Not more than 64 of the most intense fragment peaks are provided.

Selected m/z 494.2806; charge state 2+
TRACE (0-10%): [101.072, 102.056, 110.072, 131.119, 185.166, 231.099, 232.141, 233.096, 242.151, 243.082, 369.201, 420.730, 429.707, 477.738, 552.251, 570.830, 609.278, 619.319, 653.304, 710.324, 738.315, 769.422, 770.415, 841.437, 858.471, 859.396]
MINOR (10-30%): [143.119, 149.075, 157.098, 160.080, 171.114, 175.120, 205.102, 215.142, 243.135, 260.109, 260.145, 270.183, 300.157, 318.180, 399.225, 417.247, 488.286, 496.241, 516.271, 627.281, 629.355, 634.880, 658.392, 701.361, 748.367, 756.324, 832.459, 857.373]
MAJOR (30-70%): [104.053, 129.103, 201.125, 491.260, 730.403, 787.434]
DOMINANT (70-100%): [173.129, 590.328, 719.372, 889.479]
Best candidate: TVEGLAVNGK [0.99]
Modifications: none; Error: +7.1 ppm; Explained intensity: 24%; Cleavages seen: 5 of 9; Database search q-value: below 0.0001; From protein: 2Fe-2S ferredoxin-type iron-sulfur binding domain protein (DEACI_0299, A0A8S0Y0B7); Taxon: Acididesulfobacillus acetoxydans; Neutral mass: 986.547 Da
Matched peaks: 102.056 is imm. E; 129.103 is y(1)-H2O; 173.129 is a(2); 201.125 is b(2); 318.180 is y(3); 417.247 is y(4); 488.286 is y(5); 658.392 is y(7); 769.422 is y(8)-H2O; 770.415 is y(8)-NH3; 787.434 is y(8)
Probably mixed in: VGLEVSQTR, charge 2, m/z 494.78; its peaks: 157.098 is b(2); 175.120 is y(1); 270.183 is b(3); 399.225 is b(4); 491.260 is y(4); 590.328 is y(5); 719.372 is y(6); 832.459 is y(7); 889.479 is y(8)

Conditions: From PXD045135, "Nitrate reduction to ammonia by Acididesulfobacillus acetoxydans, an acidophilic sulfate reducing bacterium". Species of origin: Acididesulfobacillus acetoxydans. The sample: strain: DSM 29876; material: cells; medium: anoxic basal medium with glycerol and yeast extract; time: mid-exponential phase; treatment: sulfate as electron acceptor (20 mM sulfate). Digestion protease: trypsin. Instrument: Orbitrap Exploris 480, HCD.